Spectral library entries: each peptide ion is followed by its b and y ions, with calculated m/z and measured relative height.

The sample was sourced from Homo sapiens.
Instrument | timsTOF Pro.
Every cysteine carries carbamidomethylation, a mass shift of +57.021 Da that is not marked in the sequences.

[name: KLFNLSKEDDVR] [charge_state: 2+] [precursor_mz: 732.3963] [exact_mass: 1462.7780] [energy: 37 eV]
        mz   Relative      label
================================
   242.186      1.000         b2
   961.495      0.850         y8
   848.411      0.796         y7
   633.284      0.761         y5
   274.187      0.655         y2
   504.241      0.620         y4
   389.255      0.611         b3
  1075.578      0.593         b9
  1335.690      0.487        y11
   761.379      0.442         y6
   831.509      0.425         b7
   503.298      0.381         b4
   616.382      0.354         b5
  1075.538      0.283         y9
   960.551      0.177         b8
  1190.605      0.142        b10

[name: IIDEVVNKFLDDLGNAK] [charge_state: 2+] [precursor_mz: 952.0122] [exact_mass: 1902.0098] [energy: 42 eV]
        mz   Relative      label
================================
   471.245      1.000         b4
   845.436      0.941         y8
   617.325      0.871         y6
   992.505      0.812         y9
  1234.643      0.753        y11
   570.313      0.482         b5
  1120.600      0.447        y10
  1401.726      0.294        b12

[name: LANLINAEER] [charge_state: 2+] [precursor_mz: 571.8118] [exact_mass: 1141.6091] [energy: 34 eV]
        mz   Relative      label
================================
   433.204      1.000         y3
   412.255      0.908         b4
   304.162      0.888         y2
   731.368      0.816         y6
   504.241      0.765         y4
   618.284      0.704         y5
   844.452      0.684         y7
   968.505      0.684         b9
   299.171      0.500         b3
   958.495      0.122         y8

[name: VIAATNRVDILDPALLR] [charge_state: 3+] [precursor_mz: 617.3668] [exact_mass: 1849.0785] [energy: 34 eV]
        mz   Relative      label
================================
   819.470      1.000      y15^2
   748.433      0.453      y13^2
   783.952      0.397      y14^2
   569.377      0.353         y5
   726.426      0.341         b7
   285.192      0.338       y5^2
   472.324      0.318         y4
   284.197      0.303         b3
   876.012      0.241      y16^2
   940.521      0.162         b9
   797.488      0.150         y7
   910.572      0.150         y8
  1025.599      0.068         y9

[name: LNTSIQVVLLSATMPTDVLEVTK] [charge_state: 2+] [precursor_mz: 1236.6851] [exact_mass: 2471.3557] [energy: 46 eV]
        mz   Relative      label
================================
  1081.662      1.000        b10
   855.493      0.844         b8
   756.425      0.729         b7
   248.160      0.625         y2
  1340.778      0.538        b13
   968.578      0.532         b9
  1132.592      0.520        y10
   688.424      0.491         y6
   476.271      0.457         y4
   347.229      0.445         y3
  1617.877      0.445        y15
  1391.709      0.439        y13
  1233.640      0.422        y11
  1168.694      0.393        b11
  1504.793      0.382        y14
   904.499      0.370         y8
   589.356      0.353         y5
  1304.677      0.283        y12
   529.298      0.254         b5
   657.357      0.243         b6
  1239.731      0.243        b12
   803.451      0.231         y7
  1001.551      0.127         y9

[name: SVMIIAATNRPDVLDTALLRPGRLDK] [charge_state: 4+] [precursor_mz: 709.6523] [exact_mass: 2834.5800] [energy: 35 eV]
        mz   Relative      label
================================
   620.380      1.000      y11^2
   741.411      0.808      b14^2
   343.203      0.599       y6^2
   431.232      0.497         b4
   686.391      0.362         b7
   890.010      0.328      y16^2

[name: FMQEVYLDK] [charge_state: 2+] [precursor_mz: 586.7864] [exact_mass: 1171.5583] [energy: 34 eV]
        mz   Relative      label
================================
   538.287      1.000         y4
   637.356      0.647         y5
   375.224      0.610         y3
   894.457      0.522         y7
  1025.497      0.478         y8
   766.398      0.375         y6

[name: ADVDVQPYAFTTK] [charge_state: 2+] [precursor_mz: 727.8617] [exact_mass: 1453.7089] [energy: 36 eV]
        mz   Relative      label
================================
   349.208      1.000         y3
   955.488      0.978         y8
   496.277      0.901         y4
   500.235      0.901         b5
  1169.584      0.868        y10
   401.167      0.813         b4
   567.314      0.692         y5
  1054.557      0.637         y9
   827.430      0.297         y7
   730.377      0.198         y6

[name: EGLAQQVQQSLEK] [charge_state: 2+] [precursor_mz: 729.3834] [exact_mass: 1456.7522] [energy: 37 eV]
        mz   Relative      label
================================
   499.251      1.000         b5
   276.155      0.700         y2
  1158.611      0.490        y10
   371.193      0.463         b4
   476.271      0.447         y4
   959.516      0.432         y8
  1087.574      0.358         y9
   627.310      0.347         b6
   732.389      0.347         y6
   300.155      0.332         b3
   604.330      0.321         y5
   726.378      0.121         b7
   831.457      0.100         y7

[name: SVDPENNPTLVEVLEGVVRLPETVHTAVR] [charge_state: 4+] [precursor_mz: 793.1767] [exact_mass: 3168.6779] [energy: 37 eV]
        mz   Relative      label
================================
  1108.642      1.000      y20^2
   767.447      0.990      y14^2
   888.510      0.990      y16^2
  1002.565      0.980      y18^2
   302.135      0.864         b3
   642.273      0.748         b6
   831.968      0.718      y15^2
  1052.100      0.583      y19^2
   756.316      0.573         b7
   853.369      0.573         b8
   583.331      0.563         y5

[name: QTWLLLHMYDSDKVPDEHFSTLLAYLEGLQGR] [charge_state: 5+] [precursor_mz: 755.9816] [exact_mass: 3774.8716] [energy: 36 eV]
        mz   Relative      label
================================
   659.347      1.000         y6
   816.398      0.958      b13^2
   360.199      0.730         y3
  1272.597      0.589      b21^2
   935.495      0.489         y8
   772.431      0.454         y7
   529.277      0.440         b4
   530.305      0.390         y5
  1006.532      0.390         y9
   865.932      0.369      b14^2
  1119.616      0.192        y10
   755.445      0.142         b6